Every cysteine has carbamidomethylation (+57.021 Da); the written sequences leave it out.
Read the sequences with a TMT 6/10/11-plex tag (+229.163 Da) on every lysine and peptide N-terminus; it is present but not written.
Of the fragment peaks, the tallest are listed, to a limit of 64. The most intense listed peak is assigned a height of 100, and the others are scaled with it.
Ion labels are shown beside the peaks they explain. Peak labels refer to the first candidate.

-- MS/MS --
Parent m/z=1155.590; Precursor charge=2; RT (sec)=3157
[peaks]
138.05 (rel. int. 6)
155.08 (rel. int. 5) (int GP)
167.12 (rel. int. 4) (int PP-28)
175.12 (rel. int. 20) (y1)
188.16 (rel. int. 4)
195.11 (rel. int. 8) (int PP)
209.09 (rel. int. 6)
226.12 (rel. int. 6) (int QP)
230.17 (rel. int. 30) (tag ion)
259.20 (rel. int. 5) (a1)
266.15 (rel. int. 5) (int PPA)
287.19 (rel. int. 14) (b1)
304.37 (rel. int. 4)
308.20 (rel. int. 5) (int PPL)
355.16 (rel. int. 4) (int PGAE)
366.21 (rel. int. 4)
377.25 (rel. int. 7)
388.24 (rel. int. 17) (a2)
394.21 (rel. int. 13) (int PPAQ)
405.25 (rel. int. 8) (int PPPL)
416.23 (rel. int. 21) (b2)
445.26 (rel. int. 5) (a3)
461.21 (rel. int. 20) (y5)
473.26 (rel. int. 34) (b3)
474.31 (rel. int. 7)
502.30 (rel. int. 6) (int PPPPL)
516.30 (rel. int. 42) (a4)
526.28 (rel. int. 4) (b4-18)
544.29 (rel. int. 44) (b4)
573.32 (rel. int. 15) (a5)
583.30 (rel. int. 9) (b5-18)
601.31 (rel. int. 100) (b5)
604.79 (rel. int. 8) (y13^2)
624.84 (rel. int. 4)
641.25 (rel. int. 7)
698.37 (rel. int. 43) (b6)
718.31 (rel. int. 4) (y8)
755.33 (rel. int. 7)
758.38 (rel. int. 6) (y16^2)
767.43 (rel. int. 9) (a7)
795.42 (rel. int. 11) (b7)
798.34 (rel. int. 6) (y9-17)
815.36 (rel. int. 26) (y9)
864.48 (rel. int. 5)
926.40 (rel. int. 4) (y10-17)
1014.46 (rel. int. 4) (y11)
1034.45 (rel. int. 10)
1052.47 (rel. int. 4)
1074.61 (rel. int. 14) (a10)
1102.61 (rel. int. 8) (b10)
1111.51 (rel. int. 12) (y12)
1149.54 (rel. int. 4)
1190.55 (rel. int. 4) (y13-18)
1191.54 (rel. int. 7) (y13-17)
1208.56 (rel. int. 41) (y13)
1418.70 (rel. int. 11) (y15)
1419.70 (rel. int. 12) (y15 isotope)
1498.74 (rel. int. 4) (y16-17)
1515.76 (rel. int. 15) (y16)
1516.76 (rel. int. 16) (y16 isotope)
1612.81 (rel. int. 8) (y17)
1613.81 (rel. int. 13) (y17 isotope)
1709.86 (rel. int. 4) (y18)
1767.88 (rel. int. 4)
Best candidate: GEGAGPPPPLPPAQPGAEGGGDR, probability 99%
PTMs: only the fixed ones; Elemental formula: C97[13C]4H157N28[15N]O33; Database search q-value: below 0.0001; Neutral mass: 2309.165 Da; Order taken from the database: P9-L10, A13-Q14, G16-E18, G19-D22

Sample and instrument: Species sampled: Homo sapiens. Experimental condition: run type: fraction series; material: cells; fraction: 2. Protein cleavage by trypsin. Tandem mass spectra were obtained on Q Exactive HF by means of HCD fragmentation.